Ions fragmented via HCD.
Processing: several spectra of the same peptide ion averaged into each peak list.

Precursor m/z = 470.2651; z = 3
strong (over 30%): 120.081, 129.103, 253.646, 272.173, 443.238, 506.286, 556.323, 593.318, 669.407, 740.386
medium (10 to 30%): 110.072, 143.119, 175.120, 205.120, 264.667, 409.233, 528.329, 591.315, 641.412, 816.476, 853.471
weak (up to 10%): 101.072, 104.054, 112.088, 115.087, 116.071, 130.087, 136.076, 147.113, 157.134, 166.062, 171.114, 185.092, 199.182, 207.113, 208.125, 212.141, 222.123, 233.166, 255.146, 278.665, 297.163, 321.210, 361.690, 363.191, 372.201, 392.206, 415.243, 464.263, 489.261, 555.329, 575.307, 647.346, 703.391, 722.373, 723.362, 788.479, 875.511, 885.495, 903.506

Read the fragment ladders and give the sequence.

The neutral mass is 1407.773 Da for the 3+ precursor at m/z 470.2651.

y ions in order from the C-terminus, measured from water plus a proton (19.018):
y1 175.120: +156.102 = R
y2 272.173: +97.053 = P
y3 409.233: +137.060 = H
y4 506.286: +97.053 = P
y5 593.318: +87.032 = S
y6 740.386: +147.068 = F
y7 853.471: +113.085 = L/I
Delta mass, final y ion to intact peptide (MH+): 555.31 = an open gap

b series, read from the N-terminus, starting from a proton (1.007):
b? 372.201: +371.194 = an open gap
b? 443.238: +71.037 = A
b? 556.323: +113.085 = L/I
b? 669.407: +113.084 = L/I
b? 816.476: +147.069 = F
b? 903.506: +87.030 = S

Partial sequence: {371.194}ALLFSPHPR. L stands for leucine or isoleucine, which have the same mass.

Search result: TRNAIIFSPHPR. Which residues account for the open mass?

- TRN: calculated 371.192, observed 371.194
The peptide's calculated mass is 1407.774 Da.

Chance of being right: 99%
Marked peaks: 175.12 -> y1 +R, 272.17 -> y2 +P, 409.23 -> y3 +H, 205.12 -> y3 2+, 506.29 -> y4 +P, 253.65 -> y4 2+, 593.32 -> y5 +S, 297.16 -> y5 2+, 740.39 -> y6 +F, 853.47 -> y7 +I, 372.20 -> b3 +TRN, 443.24 -> b4 +A, 222.12 -> b4 2+, 556.32 -> b5 +I, 278.67 -> b5 2+, 669.41 -> b6 +I, 816.48 -> b7 +F, 903.51 -> b8 +S, 255.15 -> y2-NH3, 392.21 -> y3-NH3, 489.26 -> y4-NH3, 575.31 -> y5-H2O, 722.37 -> y6-H2O, 723.36 -> y6-NH3, 361.69 -> y6-H2O 2+, 885.50 -> b8-H2O, 415.24 -> a4, 528.33 -> a5, 641.41 -> a6, 788.48 -> a7, 875.51 -> a8, 464.26 -> precursor-H2O 3+, 185.09 -> int(SP), 110.07 -> Imm-H, 112.09 -> Imm-R-NH3, 120.08 -> Imm-F